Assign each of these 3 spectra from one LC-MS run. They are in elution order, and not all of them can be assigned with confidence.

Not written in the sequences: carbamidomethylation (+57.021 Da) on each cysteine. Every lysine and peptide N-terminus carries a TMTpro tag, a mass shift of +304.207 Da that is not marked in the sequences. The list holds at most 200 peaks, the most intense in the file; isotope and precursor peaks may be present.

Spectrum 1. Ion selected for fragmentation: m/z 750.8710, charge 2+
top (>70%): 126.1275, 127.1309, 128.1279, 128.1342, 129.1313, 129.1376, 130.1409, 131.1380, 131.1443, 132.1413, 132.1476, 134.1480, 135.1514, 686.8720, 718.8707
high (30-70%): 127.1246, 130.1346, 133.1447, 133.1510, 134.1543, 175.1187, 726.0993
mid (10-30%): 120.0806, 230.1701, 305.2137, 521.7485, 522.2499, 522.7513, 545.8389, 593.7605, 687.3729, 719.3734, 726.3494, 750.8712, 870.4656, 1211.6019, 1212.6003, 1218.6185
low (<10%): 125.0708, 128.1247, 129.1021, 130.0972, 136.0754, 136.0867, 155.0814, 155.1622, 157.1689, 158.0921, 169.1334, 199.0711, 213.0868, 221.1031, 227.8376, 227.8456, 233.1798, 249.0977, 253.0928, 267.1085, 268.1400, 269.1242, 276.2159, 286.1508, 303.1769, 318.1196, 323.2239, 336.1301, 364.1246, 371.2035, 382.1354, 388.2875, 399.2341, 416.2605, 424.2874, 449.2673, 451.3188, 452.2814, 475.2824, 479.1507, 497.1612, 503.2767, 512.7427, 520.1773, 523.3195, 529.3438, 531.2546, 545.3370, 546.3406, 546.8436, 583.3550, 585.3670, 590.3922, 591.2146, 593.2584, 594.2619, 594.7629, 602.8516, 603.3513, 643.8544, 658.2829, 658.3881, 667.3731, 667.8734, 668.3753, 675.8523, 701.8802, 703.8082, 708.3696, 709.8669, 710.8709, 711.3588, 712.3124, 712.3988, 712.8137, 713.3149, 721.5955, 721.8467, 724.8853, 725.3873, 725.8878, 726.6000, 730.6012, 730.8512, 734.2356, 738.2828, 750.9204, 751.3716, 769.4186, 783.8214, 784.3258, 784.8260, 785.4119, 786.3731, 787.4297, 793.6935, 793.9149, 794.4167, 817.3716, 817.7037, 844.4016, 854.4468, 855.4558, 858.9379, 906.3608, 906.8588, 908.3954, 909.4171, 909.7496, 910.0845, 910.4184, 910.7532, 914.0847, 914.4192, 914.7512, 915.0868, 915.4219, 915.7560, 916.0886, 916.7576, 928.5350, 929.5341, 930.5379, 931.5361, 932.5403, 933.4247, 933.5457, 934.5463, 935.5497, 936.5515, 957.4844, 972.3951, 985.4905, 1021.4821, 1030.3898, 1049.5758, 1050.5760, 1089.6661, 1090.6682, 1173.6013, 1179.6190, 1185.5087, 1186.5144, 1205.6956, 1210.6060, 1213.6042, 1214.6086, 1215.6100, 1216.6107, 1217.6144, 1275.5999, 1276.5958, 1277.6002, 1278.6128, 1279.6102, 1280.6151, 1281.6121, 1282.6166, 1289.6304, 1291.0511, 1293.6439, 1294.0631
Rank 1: M[Oxidation]DM[Oxidation]EEIIQR
Confidence: probable
Calculated monoisotopic mass: 1499.7285 Da
Measured neutral mass: 1499.727 Da
Labelled peaks: 126.1275: tag reporter; 127.1246: tag reporter; 127.1309: tag reporter; 128.1247: tag reporter; 128.1279: tag reporter; 128.1342: tag reporter; 129.1313: tag reporter; 129.1376: tag reporter; 130.1346: tag reporter; 130.1409: tag reporter; 131.1380: tag reporter; 131.1443: tag reporter; 132.1413: tag reporter; 132.1476: tag reporter; 133.1447: tag reporter; 133.1510: tag reporter; 134.1480: tag reporter; 134.1543: tag reporter; 135.1514: tag reporter; 158.0921: y1-NH3; 175.1187: y1; 286.1508: y2-NH3; 303.1769: y2; 305.2137: tag ion; 399.2341: y3-NH3; 416.2605: y3; 503.2767: b2-CH4SO; 529.3438: y4; 658.3881: y5; 718.8707: precursor-CH4SO++; 719.3734: precursor-CH4SO++ M+1; 750.8712: precursor++; 751.3716: precursor++ M+1; 769.4186: y6-H2O; 787.4297: y6; 870.4656: y7-CH4SO; 908.3954: b5-CH4SO; 972.3951: b5; 985.4905: y8-CH4SO; 1021.4821: b6-CH4SO

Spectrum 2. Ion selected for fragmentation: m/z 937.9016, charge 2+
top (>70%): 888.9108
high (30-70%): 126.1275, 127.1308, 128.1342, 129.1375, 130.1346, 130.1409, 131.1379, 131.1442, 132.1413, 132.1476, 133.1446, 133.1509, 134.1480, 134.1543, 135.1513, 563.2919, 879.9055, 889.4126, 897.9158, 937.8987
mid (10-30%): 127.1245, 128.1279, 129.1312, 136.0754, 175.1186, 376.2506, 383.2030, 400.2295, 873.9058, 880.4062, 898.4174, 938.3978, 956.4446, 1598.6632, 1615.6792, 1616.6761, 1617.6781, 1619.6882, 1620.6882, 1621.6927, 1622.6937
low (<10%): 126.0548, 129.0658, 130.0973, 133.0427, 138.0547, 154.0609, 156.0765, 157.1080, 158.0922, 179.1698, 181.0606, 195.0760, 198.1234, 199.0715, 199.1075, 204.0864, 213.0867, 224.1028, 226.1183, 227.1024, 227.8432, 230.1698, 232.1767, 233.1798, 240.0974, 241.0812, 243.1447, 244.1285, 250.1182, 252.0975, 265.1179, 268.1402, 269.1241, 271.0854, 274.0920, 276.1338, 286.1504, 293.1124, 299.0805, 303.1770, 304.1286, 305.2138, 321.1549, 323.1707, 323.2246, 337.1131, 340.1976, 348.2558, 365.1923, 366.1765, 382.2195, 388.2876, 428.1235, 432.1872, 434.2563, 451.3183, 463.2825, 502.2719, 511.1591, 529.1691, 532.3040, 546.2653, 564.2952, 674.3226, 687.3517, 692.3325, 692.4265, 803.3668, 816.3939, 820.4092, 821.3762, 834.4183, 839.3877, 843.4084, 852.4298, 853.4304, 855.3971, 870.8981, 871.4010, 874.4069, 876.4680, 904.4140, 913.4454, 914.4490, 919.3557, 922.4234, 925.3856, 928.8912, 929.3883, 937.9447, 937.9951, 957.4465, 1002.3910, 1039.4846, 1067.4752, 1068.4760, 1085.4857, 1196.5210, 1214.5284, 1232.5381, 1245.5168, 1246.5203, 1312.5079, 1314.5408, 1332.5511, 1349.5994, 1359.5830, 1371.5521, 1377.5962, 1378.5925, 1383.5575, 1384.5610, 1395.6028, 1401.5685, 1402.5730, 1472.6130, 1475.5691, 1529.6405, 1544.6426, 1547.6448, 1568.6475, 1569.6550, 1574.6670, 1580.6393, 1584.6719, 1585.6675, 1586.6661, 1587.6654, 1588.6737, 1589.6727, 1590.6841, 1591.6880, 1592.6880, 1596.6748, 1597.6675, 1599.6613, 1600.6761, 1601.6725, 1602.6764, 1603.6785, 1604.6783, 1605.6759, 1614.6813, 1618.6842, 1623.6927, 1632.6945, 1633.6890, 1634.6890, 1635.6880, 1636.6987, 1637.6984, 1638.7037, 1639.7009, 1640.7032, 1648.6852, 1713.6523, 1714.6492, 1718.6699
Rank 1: ASS[Phospho]CETYEYPQR
Confidence: probable
Calculated monoisotopic mass: 1873.7878 Da
Measured neutral mass: 1873.789 Da
Labelled peaks: 126.1275: tag reporter; 127.1245: tag reporter; 127.1308: tag reporter; 128.1279: tag reporter; 128.1342: tag reporter; 129.1312: tag reporter; 129.1375: tag reporter; 130.1346: tag reporter; 130.1409: tag reporter; 131.1379: tag reporter; 131.1442: tag reporter; 132.1413: tag reporter; 132.1476: tag reporter; 133.0427: Imm-C(cam); 133.1446: tag reporter; 133.1509: tag reporter; 134.1480: tag reporter; 134.1543: tag reporter; 135.1513: tag reporter; 136.0754: Imm-Y; 157.1080: y1-H2O; 158.0922: y1-NH3; 175.1186: y1; 198.1234: PQ-CO internal; 226.1183: PQ internal; 265.1179: TY internal; 286.1504: y2-NH3; 293.1124: YE internal; 303.1770: y2; 305.2138: tag ion; 348.2558: a1; 376.2506: b1; 382.2195: y3-H2O; 383.2030: y3-NH3; 400.2295: y3; 463.2825: b2; 532.3040: b3-H3PO4; 546.2653: y4-NH3; 563.2919: y4; 564.2952: y4 M+1; 674.3226: y5-H2O; 692.3325: y5; 821.3762: b5-H3PO4; 855.3971: y6; 888.9108: precursor-H3PO4++; 889.4126: precursor-H3PO4++ M+1; 919.3557: b5; 922.4234: b6-H3PO4; 928.8912: precursor-H2O++; 929.3883: precursor-H2O++ M+1; 937.8987: precursor++; 938.3978: precursor++ M+1; 956.4446: y7; 957.4465: y7 M+1; 1002.3910: b6-H2O; 1067.4752: y8-H2O; 1068.4760: y8-H2O M+1; 1085.4857: y8; 1214.5284: b8-H3PO4; 1245.5168: y9; 1246.5203: y9 M+1; 1312.5079: b8; 1314.5408: y10-H3PO4; 1377.5962: b9-H3PO4; 1378.5925: b9-H3PO4 M+1; 1401.5685: y11-H3PO4; 1402.5730: y11-H3PO4 M+1; 1475.5691: b9

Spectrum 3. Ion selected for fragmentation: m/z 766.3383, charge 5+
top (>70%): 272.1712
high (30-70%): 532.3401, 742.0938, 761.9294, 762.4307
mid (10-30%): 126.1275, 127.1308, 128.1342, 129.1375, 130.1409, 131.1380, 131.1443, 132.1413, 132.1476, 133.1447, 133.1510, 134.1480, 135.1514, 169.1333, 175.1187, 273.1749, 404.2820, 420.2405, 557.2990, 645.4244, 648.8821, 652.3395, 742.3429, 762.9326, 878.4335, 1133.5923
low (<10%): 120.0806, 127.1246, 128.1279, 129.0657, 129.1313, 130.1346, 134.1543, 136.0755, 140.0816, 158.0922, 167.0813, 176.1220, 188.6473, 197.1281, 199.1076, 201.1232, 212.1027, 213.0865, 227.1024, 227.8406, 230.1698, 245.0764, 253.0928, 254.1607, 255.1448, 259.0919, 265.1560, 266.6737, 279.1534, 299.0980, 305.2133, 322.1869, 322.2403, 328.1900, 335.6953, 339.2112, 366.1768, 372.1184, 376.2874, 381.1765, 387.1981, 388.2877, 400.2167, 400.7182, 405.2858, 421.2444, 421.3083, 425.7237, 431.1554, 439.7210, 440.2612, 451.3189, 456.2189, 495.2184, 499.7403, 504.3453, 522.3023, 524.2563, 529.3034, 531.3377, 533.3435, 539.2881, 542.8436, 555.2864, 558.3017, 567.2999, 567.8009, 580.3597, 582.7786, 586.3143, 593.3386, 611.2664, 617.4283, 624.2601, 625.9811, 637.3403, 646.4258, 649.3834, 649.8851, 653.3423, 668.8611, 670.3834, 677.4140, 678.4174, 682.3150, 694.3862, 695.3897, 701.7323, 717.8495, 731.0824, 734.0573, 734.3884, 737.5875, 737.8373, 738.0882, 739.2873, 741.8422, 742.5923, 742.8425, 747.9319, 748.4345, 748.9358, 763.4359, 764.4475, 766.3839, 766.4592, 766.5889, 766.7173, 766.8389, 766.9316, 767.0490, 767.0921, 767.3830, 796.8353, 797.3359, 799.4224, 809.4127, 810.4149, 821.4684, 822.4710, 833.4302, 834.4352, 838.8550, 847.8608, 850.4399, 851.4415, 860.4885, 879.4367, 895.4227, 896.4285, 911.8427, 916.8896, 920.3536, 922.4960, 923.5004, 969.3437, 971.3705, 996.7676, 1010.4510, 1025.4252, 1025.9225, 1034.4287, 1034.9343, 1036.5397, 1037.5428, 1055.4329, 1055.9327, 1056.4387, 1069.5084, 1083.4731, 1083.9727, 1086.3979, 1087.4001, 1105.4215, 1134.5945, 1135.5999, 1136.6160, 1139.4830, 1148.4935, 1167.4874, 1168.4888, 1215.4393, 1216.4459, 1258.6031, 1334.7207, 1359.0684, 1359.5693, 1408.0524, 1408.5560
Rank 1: VQIPVSRPDPEPVS[Phospho]DNEEDS[Phospho]YDEEIHDPR
Confidence: uncertain
Lower-ranked matches: VQIPVSRPDPEPVSDNEEDS[Phospho]Y[Phospho]DEEIHDPR [outside chance]; VQIPVSRPDPEPVS[Phospho]DNEEDSY[Phospho]DEEIHDPR [outside chance]
The doubt is over which residue is modified.
Measured neutral mass: 3826.655 Da
Labelled peaks for the first candidate: 126.1275: tag reporter; 127.1246: tag reporter; 127.1308: tag reporter; 128.1279: tag reporter; 128.1342: tag reporter; 129.1313: tag reporter; 129.1375: tag reporter; 130.1346: tag reporter; 130.1409: tag reporter; 131.1380: tag reporter; 131.1443: tag reporter; 132.1413: tag reporter; 132.1476: tag reporter; 133.1447: tag reporter; 133.1510: tag reporter; 134.1480: tag reporter; 134.1543: tag reporter; 135.1514: tag reporter; 136.0755: Imm-Y; 158.0922: y1-NH3; 169.1333: PV-CO internal; 175.1187: y1; 176.1220: y1 M+1; 197.1281: PV internal; 199.1076: PE-CO internal; 213.0865: PD internal; 227.1024: PE internal; 245.0764: ED internal; 253.0928: HD internal; 254.1607: y2-H2O; 255.1448: y2-NH3; 259.0919: EE internal; 272.1712: y2; 273.1749: y2 M+1; 305.2133: tag ion; 366.1768: IHD internal; 376.2874: a1; 387.1981: y3; 404.2820: b1; 405.2858: b1 M+1; 440.2612: PVSR internal; 456.2189: SRPD internal; 495.2184: EIHD internal; 504.3453: a2; 524.2563: y4; 532.3401: b2; 533.3435: b2 M+1; 542.8436: b7++; 617.4283: a3; 637.3403: y5; 645.4244: b3; 646.4258: b3 M+1; 648.8821: b9++; 649.3834: b9++ M+1; 649.8851: b9++ M+2; 652.3395: PVSRPD internal; 653.3423: PVSRPD internal M+1; 761.9294: b11++; 762.4307: b11++ M+1; 762.9326: b11++ M+2; 763.4359: b11++ M+3; 895.4227: y7; 896.4285: y7 M+1; 1010.4510: y8

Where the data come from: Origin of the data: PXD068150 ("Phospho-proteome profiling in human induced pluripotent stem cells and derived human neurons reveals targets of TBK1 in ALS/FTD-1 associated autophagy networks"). Sample origin: Homo sapiens. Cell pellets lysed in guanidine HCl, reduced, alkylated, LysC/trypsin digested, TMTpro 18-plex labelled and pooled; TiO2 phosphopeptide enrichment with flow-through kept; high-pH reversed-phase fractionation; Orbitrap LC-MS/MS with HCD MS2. The peptides result from digestion with trypsin. How were the ions fragmented? By HCD.